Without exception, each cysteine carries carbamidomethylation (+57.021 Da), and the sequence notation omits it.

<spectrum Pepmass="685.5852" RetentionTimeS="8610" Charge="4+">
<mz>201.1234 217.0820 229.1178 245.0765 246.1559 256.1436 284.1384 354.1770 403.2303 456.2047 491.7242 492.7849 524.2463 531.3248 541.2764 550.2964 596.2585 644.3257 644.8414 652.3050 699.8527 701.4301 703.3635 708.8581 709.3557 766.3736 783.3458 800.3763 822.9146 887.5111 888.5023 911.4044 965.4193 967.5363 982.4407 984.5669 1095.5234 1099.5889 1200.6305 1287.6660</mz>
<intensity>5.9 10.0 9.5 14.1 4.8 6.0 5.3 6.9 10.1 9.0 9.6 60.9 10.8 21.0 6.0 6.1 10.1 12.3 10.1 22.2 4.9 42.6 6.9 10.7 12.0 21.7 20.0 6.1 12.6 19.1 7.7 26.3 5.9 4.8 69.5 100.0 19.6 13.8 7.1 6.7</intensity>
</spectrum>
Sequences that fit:
  DSIAAQMQHILDESTDPWGIKVER (0.90)
Modified residues: none | Chemical formula: C118H187N33O40S | Theoretical neutral mass: 2738.3334 Da | Explained intensity: 76% | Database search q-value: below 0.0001 | Stretches of unproven order: D1-H9, G19-I20, V22-R24
What each peak is: 201.12: int(SI), 217.08: int(ES), 229.12: int(LD), 245.08: int(DE), 256.14: int(PW-CO), 284.14: int(PW), 403.23: y3, 491.72: b9++, 492.78: y8++, 531.32: y4, 550.30: y9++, 699.85: y12-H2O++, 701.43: y6, 708.86: y12++, 709.36: y12++ isotope, 766.37: y13++, 822.91: y14++, 887.51: y7, 965.42: b9-NH3, 967.54: y8-NH3, 982.44: b9, 984.57: y8, 1095.52: b10, 1099.59: y9, 1200.63: y10, 1287.67: y11

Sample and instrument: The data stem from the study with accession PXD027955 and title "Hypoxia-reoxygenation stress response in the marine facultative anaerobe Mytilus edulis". This one is from Mytilus edulis. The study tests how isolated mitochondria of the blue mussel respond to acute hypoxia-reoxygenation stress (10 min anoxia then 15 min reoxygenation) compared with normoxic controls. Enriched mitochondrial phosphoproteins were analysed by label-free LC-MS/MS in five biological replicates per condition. Protease for the digest: trypsin. The mass spectrometer used for acquisition was Q Exactive.